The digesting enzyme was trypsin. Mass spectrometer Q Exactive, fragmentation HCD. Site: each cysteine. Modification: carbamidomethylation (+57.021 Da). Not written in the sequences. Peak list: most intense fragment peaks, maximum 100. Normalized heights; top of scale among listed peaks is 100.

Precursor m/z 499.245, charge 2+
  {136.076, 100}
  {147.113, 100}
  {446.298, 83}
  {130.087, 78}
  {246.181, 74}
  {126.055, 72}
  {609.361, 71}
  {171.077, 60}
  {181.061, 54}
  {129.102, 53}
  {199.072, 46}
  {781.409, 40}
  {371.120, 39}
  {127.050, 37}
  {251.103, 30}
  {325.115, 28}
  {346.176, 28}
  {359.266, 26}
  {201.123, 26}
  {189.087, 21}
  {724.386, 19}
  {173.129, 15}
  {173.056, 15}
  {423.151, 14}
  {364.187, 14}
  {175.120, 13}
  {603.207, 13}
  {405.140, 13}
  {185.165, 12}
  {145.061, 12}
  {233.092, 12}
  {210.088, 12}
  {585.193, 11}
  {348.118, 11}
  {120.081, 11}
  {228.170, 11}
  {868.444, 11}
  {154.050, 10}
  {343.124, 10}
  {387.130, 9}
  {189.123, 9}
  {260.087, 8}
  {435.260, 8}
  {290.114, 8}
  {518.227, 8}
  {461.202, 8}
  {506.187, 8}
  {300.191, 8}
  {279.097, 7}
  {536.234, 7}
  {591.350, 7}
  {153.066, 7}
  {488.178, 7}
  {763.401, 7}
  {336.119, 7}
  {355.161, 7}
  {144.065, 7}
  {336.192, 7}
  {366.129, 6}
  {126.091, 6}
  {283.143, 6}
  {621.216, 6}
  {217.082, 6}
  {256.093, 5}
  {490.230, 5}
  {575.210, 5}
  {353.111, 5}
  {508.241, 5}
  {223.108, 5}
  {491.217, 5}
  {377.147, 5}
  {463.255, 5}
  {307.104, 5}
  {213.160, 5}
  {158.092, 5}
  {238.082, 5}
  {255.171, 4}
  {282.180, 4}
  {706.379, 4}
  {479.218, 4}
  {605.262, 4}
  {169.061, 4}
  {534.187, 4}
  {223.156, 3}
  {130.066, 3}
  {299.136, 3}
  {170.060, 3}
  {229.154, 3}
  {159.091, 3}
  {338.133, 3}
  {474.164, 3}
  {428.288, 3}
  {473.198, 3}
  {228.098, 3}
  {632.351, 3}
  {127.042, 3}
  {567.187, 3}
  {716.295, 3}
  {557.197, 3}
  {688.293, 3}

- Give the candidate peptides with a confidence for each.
  ESGDYSLVK
Estimated probability: 0.99

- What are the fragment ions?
  127.050 (internal SG-H2O) | 129.102 (y1-H2O) | 130.087 (y1-NH3) | 136.076 (Y immonium) | 145.061 (internal SG) | 147.113 (y1) | 173.056 (internal GD) | 173.129 (internal SL-CO) | 185.165 (internal LV-CO) | 189.087 (a2) | 199.072 (b2-H2O) | 201.123 (internal SL) | 213.160 (internal LV) | 217.082 (b2) | 223.108 (internal YS-CO) | 228.170 (y2-H2O) | 229.154 (y2-NH3) | 233.092 (internal YS-H2O) | 246.181 (y2) | 251.103 (internal YS) | 256.093 (b3-H2O) | 260.087 (internal SGD) | 279.097 (internal DY) | 282.180 (internal SLV-H2O) | 300.191 (internal SLV) | 336.119 (internal GDY) | 346.176 (internal YSL-H2O) | 348.118 (internal DYS-H2O) | 359.266 (y3) | 364.187 (internal YSL) | 366.129 (internal DYS) | 371.120 (b4-H2O) | 423.151 (internal SGDY) | 428.288 (y4-H2O) | 446.298 (y4) | 463.255 (internal YSLV) | 479.218 (internal DYSL) | 534.187 (b5-H2O) | 591.350 (y5-H2O) | 609.361 (y5) | 621.216 (b6-H2O) | 706.379 (y6-H2O) | 724.386 (y6) | 763.401 (y7-H2O) | 781.409 (y7) | 868.444 (y8)

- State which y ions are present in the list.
  y1, y2, y3, y4, y5, y6, y7 and y8.